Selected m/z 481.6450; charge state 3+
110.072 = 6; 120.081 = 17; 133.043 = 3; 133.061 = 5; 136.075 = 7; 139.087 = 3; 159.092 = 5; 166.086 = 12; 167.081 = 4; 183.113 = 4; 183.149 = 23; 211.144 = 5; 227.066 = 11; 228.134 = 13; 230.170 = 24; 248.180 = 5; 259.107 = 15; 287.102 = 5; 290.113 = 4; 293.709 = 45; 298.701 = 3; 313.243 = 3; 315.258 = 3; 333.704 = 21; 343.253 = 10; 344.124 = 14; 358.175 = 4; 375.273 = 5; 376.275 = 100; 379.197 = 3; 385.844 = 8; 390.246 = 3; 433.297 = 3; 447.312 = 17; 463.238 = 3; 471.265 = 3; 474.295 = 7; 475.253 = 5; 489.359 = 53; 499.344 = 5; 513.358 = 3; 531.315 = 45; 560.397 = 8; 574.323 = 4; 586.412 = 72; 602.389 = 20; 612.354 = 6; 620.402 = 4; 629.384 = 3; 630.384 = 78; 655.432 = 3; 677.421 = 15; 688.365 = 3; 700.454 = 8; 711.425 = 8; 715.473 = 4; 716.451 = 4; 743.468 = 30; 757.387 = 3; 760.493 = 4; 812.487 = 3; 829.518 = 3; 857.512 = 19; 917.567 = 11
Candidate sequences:
  [TMT6plex]-IMGVLNPIK[TMT6plex] - 99%
Chemical formula: C61[13C]8H121N13[15N]2O15S | Monoisotopic mass: 1441.9096 Da | Precursor error: +2.4 ppm | Matched intensity: 66% | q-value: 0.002 | Source protein: Glutamine--tRNA ligase (glnS, A0ABX6NML9) | Protein positions: 346-354 | Protein's organism: Oceanidesulfovibrio marinus | Measured neutral mass: 1441.913 Da
Interpreted peaks: 183.149 (int. PI-CO), 211.144 (int. PI), 228.134 (int. LN), 230.170 (tag ion), 293.709 (y(3)++), 315.258 (a(1)), 343.253 (b(1)), 376.275 (y(1)), 474.295 (b(2)), 489.359 (y(2)), 531.315 (b(3)), 586.412 (y(3)), 602.389 (a(4)), 630.384 (b(4)), 700.454 (y(4)), 715.473 (a(5)), 743.468 (b(5)), 829.518 (a(6)), 857.512 (b(6))

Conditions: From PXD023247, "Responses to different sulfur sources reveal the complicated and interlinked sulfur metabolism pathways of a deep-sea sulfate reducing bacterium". Source species: Oceanidesulfovibrio marinus. Recorded for this sample: run type: fraction series; strain: CS1; material: cells. Protein digestion was performed with trypsin. Acquisition details: instrument Q Exactive Plus, fragmentation HCD.